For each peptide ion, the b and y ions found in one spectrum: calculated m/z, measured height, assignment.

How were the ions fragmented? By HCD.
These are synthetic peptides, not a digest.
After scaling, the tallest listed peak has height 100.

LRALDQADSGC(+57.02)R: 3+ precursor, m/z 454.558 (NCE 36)
175.119 57 y1
270.192 13 b2
335.150 4 y2
341.230 19 b3
392.171 30 y3
454.314 30 b4
479.203 87 y4
569.341 100 b5
594.230 77 y5
665.267 16 y6
697.399 38 b6

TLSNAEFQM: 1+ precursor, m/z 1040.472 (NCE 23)
215.139 3 b2
278.117 16 y2
416.214 6 b4
425.185 31 y3
487.251 38 b5
554.228 21 y4
616.294 94 b6
625.265 18 y5
739.308 18 y6
763.362 94 b7
826.340 46 y7
891.421 100 b8
939.424 2 y8

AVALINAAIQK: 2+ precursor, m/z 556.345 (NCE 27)
147.113 6 y1
171.113 53 b2
242.150 71 b3
275.171 10 y2
355.234 31 b4
379.232 7 y7 2+
388.255 10 y3
435.774 4 y8 2+
459.293 11 y4
468.318 6 b5
471.293 7 y9 2+
520.827 2 y10 2+
530.330 13 y5
582.361 1 b6
644.373 79 y6
653.398 3 b7
724.435 3 b8
757.457 99 y7
837.519 1 b9
870.541 41 y8
941.578 100 y9
1040.646 1 y10

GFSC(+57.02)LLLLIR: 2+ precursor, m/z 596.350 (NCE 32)
175.119 27 y1
205.097 29 b2
288.203 23 y2
292.129 8 b3
401.287 40 y3
452.160 2 b4
514.371 65 y4
565.244 3 b5
627.455 100 y5
740.539 78 y6
900.570 45 y7
987.602 84 y8